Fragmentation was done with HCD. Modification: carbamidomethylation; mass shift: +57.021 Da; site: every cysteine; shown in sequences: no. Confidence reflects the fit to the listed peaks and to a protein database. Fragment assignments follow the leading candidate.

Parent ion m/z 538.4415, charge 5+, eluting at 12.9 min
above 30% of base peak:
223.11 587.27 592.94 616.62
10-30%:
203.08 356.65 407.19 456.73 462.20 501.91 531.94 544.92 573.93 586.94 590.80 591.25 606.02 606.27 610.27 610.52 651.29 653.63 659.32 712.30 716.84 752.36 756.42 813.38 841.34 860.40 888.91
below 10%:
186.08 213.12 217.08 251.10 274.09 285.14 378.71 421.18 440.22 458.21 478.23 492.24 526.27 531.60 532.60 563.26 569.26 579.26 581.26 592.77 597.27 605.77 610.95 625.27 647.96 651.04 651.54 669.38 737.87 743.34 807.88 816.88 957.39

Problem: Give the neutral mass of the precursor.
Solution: In daltons, 2687.171, from (m/z − 1.00728) × 5.

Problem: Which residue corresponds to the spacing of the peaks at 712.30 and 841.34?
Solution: The observed gap, 129.04, agrees with the residue mass of glutamate (E), 129.04.

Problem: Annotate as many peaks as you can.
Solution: 217.08 [internal SE], 223.11 [a2], 251.10 [b2], 356.65 [b6++], 378.71 [y7++], 421.18 [b7++], 462.20 [internal KM[Oxidation]AD], 478.23 [y13+++], 501.91 [y14+++], 526.27 [y10++], 544.92 [y15+++], 573.93 [y16+++], 579.26 [b5-H2O], 590.80 [y11++], 592.94 [y17+++], 597.27 [b5], 616.62 [y18+++], 659.32 [y12++], 669.38 [y6], 712.30 [b6], 716.84 [y13++], 752.36 [y14++], 756.42 [y7], 807.88 [y15-H2O++], 816.88 [y15++], 841.34 [b7], 860.40 [y16++], 888.91 [y17++]

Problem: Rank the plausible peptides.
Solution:
  SYKM[Oxidation]ADEAGSEADHEGTHSTKRGHA, 99%

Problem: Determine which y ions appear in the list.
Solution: y6, y7, y10, y11, y12, y13, y14, y15, y16, y17 and y18.

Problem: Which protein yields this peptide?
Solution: Fibrinogen alpha chain (FGA, P02671), residues 600 to 624.

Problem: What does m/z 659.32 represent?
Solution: m/z 659.32 = y12++; the last 12 residues (HEGTHSTKRGHA), charge 2+.